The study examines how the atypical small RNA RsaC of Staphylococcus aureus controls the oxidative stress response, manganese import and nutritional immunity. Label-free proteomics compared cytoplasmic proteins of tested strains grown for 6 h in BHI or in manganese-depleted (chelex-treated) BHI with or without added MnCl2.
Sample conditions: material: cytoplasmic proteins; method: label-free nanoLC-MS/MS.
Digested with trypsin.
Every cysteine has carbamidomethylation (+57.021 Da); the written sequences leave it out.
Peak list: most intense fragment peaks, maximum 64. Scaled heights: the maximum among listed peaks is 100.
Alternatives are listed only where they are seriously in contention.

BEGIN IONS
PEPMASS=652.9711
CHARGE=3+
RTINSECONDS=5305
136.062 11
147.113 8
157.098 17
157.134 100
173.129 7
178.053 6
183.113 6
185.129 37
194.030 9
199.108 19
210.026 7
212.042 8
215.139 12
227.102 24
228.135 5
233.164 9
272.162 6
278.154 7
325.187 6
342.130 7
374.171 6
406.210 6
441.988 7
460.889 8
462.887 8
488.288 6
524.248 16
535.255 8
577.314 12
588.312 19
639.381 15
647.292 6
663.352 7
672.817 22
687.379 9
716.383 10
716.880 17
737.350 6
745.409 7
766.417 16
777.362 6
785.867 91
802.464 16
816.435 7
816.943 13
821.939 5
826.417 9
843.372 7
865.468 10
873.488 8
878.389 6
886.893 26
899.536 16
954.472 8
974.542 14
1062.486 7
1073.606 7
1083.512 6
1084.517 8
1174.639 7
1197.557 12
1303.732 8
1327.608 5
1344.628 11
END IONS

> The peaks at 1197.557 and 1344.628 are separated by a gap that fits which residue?
The separation is 147.071, consistent with phenylalanine (F) at residue mass 147.068.

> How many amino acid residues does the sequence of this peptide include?
The peptide is 16 residues long.

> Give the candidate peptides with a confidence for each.
ALSDPEFNEQYKEQMK
Match confidence: almost certain

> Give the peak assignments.
147.113 [y1], 278.154 [y2], 406.210 [y3], 535.255 [y4], 663.352 [y5], 826.417 [y6], 954.472 [y7], 1083.512 [y8], 1197.557 [y9], 1344.628 [y10], 672.817 [y10^2], 785.867 [y12^2], 843.372 [y13^2], 886.893 [y14^2], 185.129 [b2], 272.162 [b3], 1327.608 [y10-NH3], 777.362 [y12-NH3^2], 878.389 [y14-NH3^2], 157.134 [a2], 647.292 [precursor-NH3^3], 199.108 [int PE-CO], 227.102 [int PE], 342.130 [int DPE], 374.171 [int PEF], 1084.517 [y8 13C]
Probable second peptide in the scan: VGAPTVEGATVTATVNKQGR [z=3] - 157.098 [b2], 228.135 [b3], 325.187 [b4], 873.488 [y8], 974.542 [y9], 1073.606 [y10]